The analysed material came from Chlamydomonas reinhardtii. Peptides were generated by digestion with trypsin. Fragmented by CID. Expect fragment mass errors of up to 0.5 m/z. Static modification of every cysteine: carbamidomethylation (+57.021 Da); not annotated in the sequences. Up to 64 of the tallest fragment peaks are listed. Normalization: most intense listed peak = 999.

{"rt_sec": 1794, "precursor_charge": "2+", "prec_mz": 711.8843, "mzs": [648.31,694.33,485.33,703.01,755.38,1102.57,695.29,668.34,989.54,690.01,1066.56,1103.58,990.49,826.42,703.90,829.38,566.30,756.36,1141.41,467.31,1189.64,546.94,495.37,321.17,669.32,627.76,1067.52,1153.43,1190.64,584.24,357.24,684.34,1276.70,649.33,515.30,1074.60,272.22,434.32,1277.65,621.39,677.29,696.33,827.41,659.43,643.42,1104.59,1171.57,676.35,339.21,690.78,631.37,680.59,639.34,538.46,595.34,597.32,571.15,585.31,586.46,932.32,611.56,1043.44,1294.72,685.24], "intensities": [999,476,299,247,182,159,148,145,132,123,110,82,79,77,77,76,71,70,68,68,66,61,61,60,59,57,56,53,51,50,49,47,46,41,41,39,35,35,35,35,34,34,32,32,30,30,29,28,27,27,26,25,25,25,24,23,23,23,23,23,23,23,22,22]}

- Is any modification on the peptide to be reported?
  No, none to report.

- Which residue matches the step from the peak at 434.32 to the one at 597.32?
  The separation is 163.00, consistent with tyrosine (Y) at residue mass 163.06.

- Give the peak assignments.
  321.17  y3
339.21  b3-H2O
357.24  b3
434.32  y4
485.33  y9++
597.32  y5
668.34  y6
669.32  y6 isotope
703.01  prec-H2O++
755.38  b7
756.36  b7 isotope
826.42  b8
827.41  b8 isotope
989.54  b9
990.49  b9 isotope
1066.56  y10
1067.52  y10 isotope
1074.60  a10
1102.57  b10
1103.58  b10 isotope
1171.57  b11-H2O
1189.64  b11
1190.64  b11 isotope
1276.70  b12
1277.65  b12 isotope

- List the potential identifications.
  TVRPSVDAYLSSK (confidence 99%)

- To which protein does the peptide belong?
  Uncharacterized protein (CHLRE_06g270750v5, A0A2K3DND3), residues 14 to 26.

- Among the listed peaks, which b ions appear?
  b3, b7, b8, b9, b10, b11 and b12.

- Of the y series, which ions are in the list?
  y3, y4, y5, y6, y9 and y10.